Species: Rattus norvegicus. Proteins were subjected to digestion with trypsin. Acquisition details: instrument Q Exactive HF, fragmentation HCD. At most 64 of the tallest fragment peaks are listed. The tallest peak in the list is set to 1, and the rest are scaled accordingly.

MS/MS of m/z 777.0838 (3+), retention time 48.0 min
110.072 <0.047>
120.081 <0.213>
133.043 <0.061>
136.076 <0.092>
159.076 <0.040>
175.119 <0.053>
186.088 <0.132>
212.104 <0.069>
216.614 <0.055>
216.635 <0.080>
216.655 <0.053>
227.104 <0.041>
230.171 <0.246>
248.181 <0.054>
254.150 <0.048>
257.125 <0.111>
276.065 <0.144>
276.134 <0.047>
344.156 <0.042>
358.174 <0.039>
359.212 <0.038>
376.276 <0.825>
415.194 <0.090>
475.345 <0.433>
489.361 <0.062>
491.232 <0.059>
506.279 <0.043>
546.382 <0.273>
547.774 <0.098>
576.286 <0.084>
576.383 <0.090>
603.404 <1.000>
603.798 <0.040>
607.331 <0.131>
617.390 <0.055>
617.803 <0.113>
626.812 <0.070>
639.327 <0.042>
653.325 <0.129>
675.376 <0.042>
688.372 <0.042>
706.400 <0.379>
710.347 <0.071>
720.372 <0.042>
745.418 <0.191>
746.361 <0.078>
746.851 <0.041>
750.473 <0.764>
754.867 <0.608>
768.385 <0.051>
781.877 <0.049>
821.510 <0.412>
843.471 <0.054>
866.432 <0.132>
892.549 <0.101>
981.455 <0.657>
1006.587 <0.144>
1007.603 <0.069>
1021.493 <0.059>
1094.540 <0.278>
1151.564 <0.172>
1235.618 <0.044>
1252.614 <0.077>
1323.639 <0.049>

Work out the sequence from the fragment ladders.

The precursor ion (m/z 777.0838, charge 3+) has a neutral mass of 2328.230 Da.

y fragments, read from the C-terminus, starting with one water and one proton (19.018):
y1 376.276: +357.258 = K(+229.16)
y2 475.345: +99.069 = V
y3 546.382: +71.037 = A
y4 603.404: +57.022 = G
y5 750.473: +147.069 = F
y6 821.510: +71.037 = A
y7 892.549: +71.039 = A
y8 1006.587: +114.038 = N
From the final y ion to the full peptide (MH+): 1322.65 = an unresolved gap

The b series goes from the N-terminus, and its starting value is a proton (1.007):
b1 359.212: +358.205 = E with the terminal +229.16
b2 506.279: +147.067 = F
b3 607.331: +101.052 = T
b4 706.400: +99.069 = V
b5 866.432: +160.032 = C(+57.02)
b6 981.455: +115.023 = D
b7 1094.540: +113.085 = L/I
b8 1151.564: +57.024 = G
b9 1252.614: +101.050 = T
b10 1323.639: +71.025 = A

So the match is (tmt)-EFTVC(cam)DLGTANAAFGAVK(tmt), and its mass works out to 2328.219 Da. Caveat: nothing in these steps tells L from I.

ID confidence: 99%
Labelled peaks: Imm-F = 120.081, Imm-C(cam) = 133.043, internal GT = 159.076, internal AN = 186.088, cleaved tag = 230.171, internal ANA = 257.125, internal C(cam)D = 276.065, internal AFG = 276.134, internal GTAN = 344.156, internal TANA = 358.174, b1 = 359.212, y1 = 376.276, y2 = 475.345, b2 = 506.279, y3 = 546.382, y4 = 603.404, b3 = 607.331, b4 = 706.400, y5 = 750.473, y6 = 821.510, b5 = 866.432, y7 = 892.549, b6 = 981.455, y8 = 1006.587, b7 = 1094.540, b8 = 1151.564, b9 = 1252.614, b10 = 1323.639